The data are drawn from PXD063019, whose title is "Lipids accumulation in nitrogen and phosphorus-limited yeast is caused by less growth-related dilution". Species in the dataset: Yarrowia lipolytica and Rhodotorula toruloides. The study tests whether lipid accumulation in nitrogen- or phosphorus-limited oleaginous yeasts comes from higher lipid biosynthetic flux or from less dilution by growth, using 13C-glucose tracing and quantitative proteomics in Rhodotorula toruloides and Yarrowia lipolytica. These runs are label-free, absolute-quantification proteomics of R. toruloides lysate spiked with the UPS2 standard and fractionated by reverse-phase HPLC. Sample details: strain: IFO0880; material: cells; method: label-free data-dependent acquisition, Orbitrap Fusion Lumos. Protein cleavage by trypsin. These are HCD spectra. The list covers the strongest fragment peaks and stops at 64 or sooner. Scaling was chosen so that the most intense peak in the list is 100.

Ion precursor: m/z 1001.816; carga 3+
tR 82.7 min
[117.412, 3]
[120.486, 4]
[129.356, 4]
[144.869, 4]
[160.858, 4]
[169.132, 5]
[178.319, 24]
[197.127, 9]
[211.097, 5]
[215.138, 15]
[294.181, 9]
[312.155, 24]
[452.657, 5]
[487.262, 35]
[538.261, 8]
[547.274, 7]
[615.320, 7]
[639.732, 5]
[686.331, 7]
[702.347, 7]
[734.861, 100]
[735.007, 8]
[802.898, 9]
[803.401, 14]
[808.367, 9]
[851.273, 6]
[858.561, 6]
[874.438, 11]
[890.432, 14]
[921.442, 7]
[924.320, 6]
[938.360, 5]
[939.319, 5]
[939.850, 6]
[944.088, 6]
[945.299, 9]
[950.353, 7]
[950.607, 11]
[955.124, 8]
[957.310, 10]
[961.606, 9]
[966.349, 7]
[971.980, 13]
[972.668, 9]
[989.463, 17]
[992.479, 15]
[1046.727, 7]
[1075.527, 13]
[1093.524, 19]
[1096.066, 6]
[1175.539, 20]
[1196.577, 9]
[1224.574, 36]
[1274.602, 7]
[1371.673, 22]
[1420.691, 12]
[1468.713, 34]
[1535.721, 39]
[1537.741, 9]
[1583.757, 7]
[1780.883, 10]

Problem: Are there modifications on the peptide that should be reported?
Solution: No, none.

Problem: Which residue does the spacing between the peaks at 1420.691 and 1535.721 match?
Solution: Subtraction gives 115.030, which matches the residue mass of aspartate (D) (115.027).

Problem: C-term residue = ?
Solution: R, that is, arginine.

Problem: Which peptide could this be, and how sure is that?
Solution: RMIDEYLATMPVDPPVWDATSQPAGSR
Match confidence: 99%

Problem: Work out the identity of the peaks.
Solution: 169.13 [int PV-CO] | 197.13 [int PV] | 294.18 [int PPV] | 312.16 [int PVD] | 487.26 [y5+] | 538.26 [b9-H2O++] | 547.27 [b9++] | 615.32 [y6+] | 686.33 [y13++] | 702.35 [y7+] | 734.86 [y14++] | 803.40 [y8+] | 808.37 [b6+] | 874.44 [y9+] | 890.43 [y17++] | 921.44 [b7+] | 989.46 [y10+] | 992.48 [b8+] | 1075.53 [b9-H2O+] | 1093.52 [b9+] | 1175.54 [y11+] | 1196.58 [a10+] | 1224.57 [b10+] | 1274.60 [y12+] | 1371.67 [y13+] | 1420.69 [b12+] | 1468.71 [y14+] | 1535.72 [b13+] | 1583.76 [y15+]

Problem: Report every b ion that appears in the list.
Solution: b6, b7, b8, b9, b10, b12 and b13.

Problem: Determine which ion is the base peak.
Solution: The m/z 734.861 peak is y14++, meaning the last 14 residues (PPVWDATSQPAGSR), charge 2+.